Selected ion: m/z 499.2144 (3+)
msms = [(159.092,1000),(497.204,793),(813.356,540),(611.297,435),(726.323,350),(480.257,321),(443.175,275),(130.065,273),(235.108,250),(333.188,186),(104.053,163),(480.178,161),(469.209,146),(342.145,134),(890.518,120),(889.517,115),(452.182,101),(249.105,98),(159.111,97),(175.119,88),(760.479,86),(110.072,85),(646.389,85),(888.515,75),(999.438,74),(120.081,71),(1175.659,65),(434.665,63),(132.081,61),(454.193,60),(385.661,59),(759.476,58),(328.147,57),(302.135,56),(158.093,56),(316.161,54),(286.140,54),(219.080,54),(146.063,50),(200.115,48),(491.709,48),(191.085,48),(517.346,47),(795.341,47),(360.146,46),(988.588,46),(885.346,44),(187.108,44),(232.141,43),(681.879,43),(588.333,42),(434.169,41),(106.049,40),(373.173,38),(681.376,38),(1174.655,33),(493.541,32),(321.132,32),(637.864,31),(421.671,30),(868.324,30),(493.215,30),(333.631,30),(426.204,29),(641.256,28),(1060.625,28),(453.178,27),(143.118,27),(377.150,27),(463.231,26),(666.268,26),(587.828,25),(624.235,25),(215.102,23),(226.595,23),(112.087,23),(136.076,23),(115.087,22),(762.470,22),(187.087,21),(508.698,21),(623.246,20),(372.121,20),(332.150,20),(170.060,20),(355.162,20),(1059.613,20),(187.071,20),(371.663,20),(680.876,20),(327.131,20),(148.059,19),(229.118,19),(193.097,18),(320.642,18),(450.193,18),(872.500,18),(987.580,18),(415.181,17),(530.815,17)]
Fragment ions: 159.092 (imm. W); 497.204 (b3); 813.356 (y7); 611.297 (y5); 726.323 (y6); 480.257 (y4); 443.175 (b6++); 333.188 (y3); 104.053 (imm. M); 480.178 (b3-NH3); 469.209 (a3); 342.145 (b4++); 249.105 (b3++); 175.119 (y1); 110.072 (imm. H); 999.438 (y8); 120.081 (imm. F); 434.665 (b6-NH3++); 385.661 (b5++); 158.093 (y1-NH3); 316.161 (y3-NH3); 200.115 (b1); 491.709 (y8-NH3++); 795.341 (y7-H2O); 360.146 (b2); 885.346 (b6); 232.141 (y2); 434.169 (b6-H2O++); 493.541 (prec-NH3+++); 868.324 (b6-NH3); 493.215 (prec-H2O+++); 333.631 (b4-NH3++); 377.150 (b5-NH3++); 463.231 (y4-NH3); 624.235 (b9-NH3++); 112.087 (imm. R-NH3); 508.698 (b7++); 332.150 (a2)
Proposed peptide: [Carbamyl]-RC[Carbamidomethyl]HWSDMFTGR - 0.99
Chemical formula: C62H90N22O18S2 | Theoretical neutral mass: 1494.6245 Da | Error: -2.1 ppm | Cleavages seen: 10 of 10

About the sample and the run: Organism of origin: Homo sapiens. Conditions of this sample: strain: U2OS; treatment: hydroxyurea; time: 24 h; extract: His10-SUMO-2 conjugate purification (denaturing). Digestion: trypsin. The technique used to fragment the peptides was HCD.